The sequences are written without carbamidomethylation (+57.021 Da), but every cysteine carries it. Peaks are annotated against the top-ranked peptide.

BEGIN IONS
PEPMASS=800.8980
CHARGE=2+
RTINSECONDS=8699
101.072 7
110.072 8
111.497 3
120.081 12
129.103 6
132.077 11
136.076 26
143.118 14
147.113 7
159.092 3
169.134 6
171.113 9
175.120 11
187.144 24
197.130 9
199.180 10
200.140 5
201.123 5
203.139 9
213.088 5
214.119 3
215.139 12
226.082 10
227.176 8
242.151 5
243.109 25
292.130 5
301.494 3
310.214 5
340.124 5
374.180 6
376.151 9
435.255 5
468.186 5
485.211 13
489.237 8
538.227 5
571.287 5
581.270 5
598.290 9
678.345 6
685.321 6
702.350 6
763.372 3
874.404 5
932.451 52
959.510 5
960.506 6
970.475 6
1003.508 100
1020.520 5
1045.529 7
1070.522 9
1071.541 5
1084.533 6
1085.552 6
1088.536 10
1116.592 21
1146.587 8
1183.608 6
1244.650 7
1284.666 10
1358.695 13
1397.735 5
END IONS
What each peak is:
- y(1), 175.120
- y(5), 678.345
- y(8), 1003.508
- y(9), 1116.592
- y(10), 1244.650
- y(11), 1358.695
- b(2), 243.109
- b(4), 485.211
- b(5), 598.290
- b(2)-17, 226.082
- b(3)-17, 340.124
- b(4)-17, 468.186
- b(5)-17, 581.270
- immonium Q, 101.072
Peptide call: NQNQLPEVLCVMR 99%
Formula: C66H113N21O21S2
Calculated monoisotopic mass: 1599.7861 Da
Precursor mass error: -2.9 ppm
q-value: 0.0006
Protein: A-kinase anchoring protein 11 (AKAP11, A0A8V0XFZ9)
Residues: 119-131
Taxon: Gallus gallus
Measured neutral mass: 1599.781 Da
Order not shown by the fragments: N1-Q2, P6-V8, L9-M12

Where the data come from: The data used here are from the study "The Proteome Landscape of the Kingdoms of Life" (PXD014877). Experimental condition: organism: Gallus gallus; fraction: high-pH fraction 7. Protein cleavage by trypsin. These are HCD spectra acquired on Q Exactive.